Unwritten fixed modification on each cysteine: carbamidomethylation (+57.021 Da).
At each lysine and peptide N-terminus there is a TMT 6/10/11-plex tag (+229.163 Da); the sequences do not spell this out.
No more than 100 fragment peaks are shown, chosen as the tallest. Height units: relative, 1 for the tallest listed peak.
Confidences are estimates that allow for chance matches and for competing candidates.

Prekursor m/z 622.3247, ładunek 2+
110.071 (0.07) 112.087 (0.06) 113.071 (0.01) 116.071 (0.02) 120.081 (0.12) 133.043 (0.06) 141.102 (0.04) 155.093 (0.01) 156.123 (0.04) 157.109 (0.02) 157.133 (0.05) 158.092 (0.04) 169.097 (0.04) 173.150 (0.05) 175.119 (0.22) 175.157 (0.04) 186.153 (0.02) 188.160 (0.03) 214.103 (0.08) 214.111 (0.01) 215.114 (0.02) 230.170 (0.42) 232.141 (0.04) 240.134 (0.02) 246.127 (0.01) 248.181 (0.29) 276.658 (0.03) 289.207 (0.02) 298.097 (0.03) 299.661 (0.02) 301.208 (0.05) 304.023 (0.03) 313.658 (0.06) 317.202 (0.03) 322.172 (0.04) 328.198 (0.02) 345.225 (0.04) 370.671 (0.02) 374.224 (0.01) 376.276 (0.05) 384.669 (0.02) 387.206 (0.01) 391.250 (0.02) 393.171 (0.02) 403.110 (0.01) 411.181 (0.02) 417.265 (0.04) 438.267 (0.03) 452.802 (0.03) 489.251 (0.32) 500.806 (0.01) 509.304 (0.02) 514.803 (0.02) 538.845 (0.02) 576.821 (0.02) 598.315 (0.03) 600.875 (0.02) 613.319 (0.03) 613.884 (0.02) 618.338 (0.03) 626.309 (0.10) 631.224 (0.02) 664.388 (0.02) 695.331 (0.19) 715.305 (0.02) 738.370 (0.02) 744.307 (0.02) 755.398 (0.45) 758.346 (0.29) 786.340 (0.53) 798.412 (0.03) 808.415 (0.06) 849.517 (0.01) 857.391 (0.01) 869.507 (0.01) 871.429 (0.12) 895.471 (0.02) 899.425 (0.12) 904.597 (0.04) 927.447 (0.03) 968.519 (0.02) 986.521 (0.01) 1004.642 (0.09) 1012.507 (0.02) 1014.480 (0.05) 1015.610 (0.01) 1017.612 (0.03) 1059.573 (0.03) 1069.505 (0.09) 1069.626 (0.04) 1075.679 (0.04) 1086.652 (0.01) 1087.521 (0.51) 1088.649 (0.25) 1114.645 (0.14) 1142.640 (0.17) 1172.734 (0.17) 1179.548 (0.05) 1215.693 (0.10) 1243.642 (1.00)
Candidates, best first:
1. SGDHCIIGR, probability 99%
Mods: only the fixed ones; Theoretical neutral mass: 1242.6342 Da; Precursor error: +0.5 ppm; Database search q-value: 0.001; Source protein: Superoxide dismutase [Cu-Zn] (SOD1, P00441); Observed mass: 1242.635 Da; Termini: one end was not made by the enzyme; Order taken from the database: none
Annotation: 110.07 imm. H | 112.09 imm. R-NH3 | 133.04 imm. C(cam) | 157.11 y1-H2O | 158.09 y1-NH3 | 175.12 y1 | 215.11 y2-NH3 | 230.17 tag ion | 232.14 y2 | 289.21 a1 | 313.66 b4(2+) | 317.20 b1 | 328.20 y3-NH3 | 345.23 y3 | 374.22 b2 | 384.67 b5-H2O(2+) | 387.21 int. CII | 411.18 int. HCI | 489.25 b3 | 598.32 a4 | 613.32 p-H2O(2+) | 618.34 y5 | 626.31 b4 | 738.37 y6-NH3 | 755.40 y6 | 758.35 a5 | 786.34 b5 | 871.43 a6 | 899.43 b6 | 927.45 y8 | 1012.51 b7 | 1243.64 p

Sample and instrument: The sample derives from Homo sapiens. Digestion protease: trypsin. The mass spectrometer used for acquisition was Q Exactive HF-X. Where isotope peaks gave a fragment's charge, it was converted to its singly charged m/z.